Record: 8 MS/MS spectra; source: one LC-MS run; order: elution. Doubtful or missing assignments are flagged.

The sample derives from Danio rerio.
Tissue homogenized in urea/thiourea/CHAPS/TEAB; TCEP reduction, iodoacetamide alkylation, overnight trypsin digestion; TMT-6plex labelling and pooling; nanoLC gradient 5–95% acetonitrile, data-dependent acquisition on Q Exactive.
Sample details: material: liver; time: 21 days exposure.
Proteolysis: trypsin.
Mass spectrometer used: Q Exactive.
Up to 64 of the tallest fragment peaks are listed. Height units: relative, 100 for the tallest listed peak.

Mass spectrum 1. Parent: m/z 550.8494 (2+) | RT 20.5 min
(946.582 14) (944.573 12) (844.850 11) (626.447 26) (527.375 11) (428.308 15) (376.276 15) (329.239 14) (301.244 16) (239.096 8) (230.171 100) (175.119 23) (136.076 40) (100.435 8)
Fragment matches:
mz,ion
175.119,y1 +R
329.239,b1 +[TMT6plex]-V
428.308,b2 +V
527.375,b3 +V
626.447,b4 +V
301.244,a1
230.171,intact tag
ID: [TMT6plex]-VVVVTAGAR
Match confidence: fairly confident, 90%
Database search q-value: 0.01
From protein: L-lactate dehydrogenase A chain (ldha, Q9PVK5)
Precursor neutral mass: 1099.684 Da

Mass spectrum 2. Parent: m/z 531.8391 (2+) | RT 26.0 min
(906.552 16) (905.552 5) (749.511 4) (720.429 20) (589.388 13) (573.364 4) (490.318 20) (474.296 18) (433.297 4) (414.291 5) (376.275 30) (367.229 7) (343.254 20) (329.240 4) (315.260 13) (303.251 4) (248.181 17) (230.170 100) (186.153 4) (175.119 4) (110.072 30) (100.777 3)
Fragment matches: no assignments
ID: no peptide assigned
Precursor neutral mass: 1061.664 Da

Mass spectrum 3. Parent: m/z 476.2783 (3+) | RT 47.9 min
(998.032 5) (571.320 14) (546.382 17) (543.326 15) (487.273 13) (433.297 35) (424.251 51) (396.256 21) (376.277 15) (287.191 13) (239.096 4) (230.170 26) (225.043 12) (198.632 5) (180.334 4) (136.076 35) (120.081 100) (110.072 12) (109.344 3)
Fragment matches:
mz,ion
376.277,y1 +K[TMT6plex]
433.297,y2 +G
546.382,y3 +L
287.191,b1 +[TMT6plex]-G
424.251,b2 +H
571.320,b3 +F
396.256,a2
543.326,a3
110.072,imm. H
120.081,imm. F
136.076,imm. Y
230.170,intact tag
ID: [TMT6plex]-GHFFYLGK[TMT6plex]
Match confidence: fairly confident, 90%
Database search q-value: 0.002
From protein: malate synthase (ugl, A0A0R4IAX5)
Precursor neutral mass: 1425.813 Da

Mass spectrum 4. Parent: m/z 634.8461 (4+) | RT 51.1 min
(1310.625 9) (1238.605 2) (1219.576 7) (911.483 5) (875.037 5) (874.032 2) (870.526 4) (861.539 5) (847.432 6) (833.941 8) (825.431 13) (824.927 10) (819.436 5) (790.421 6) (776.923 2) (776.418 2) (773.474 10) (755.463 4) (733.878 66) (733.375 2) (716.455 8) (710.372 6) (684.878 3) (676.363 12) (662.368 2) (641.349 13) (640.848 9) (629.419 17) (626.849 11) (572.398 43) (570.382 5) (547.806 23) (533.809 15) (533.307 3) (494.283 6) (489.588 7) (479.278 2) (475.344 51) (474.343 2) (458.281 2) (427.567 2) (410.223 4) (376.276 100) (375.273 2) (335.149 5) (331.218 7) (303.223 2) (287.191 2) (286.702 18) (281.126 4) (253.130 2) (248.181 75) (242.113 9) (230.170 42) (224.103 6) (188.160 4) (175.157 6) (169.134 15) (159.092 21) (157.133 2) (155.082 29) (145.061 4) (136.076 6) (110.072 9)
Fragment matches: no assignments
ID: unassigned
Precursor neutral mass: 2535.355 Da

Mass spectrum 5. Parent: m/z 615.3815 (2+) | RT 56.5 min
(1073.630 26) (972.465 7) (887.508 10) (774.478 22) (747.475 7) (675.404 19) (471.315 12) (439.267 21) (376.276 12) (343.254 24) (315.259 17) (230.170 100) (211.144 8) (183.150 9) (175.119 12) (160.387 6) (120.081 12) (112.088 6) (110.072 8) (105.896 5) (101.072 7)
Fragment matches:
mz,ion
175.119,y1 +R
887.508,y8
343.254,b1 +[TMT6plex]-I
471.315,b2 +Q
675.404,b4 +FG
774.478,b5 +V
439.267,y4-NH3
315.259,a1
183.150,internal PL-CO
211.144,internal PL
101.072,imm. Q
112.088,imm. R-NH3
120.081,imm. F
230.170,intact tag
ID: [TMT6plex]-IQFGVPLAR
Match confidence: leaning, 80%
Precursor neutral mass: 1228.748 Da

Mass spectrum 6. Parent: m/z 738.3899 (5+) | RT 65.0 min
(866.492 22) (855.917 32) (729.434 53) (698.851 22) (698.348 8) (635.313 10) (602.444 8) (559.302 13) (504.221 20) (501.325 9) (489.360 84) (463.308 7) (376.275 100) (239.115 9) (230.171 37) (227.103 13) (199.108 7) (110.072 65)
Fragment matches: no assignments
ID: no confident match
Precursor neutral mass: 3686.913 Da

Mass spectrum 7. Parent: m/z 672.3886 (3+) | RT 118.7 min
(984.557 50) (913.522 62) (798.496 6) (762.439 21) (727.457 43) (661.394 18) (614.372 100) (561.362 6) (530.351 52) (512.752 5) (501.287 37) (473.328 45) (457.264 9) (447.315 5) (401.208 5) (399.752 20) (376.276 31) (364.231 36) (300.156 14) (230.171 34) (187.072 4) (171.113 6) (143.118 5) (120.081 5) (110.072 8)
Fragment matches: no assignments
ID: unassigned
Precursor neutral mass: 2014.144 Da

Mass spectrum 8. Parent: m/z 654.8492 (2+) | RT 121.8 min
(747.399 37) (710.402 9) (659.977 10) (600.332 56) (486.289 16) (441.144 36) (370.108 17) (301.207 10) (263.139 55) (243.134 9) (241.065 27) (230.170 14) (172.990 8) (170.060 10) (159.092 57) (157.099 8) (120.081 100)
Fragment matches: no assignments
ID: none found
Precursor neutral mass: 1307.684 Da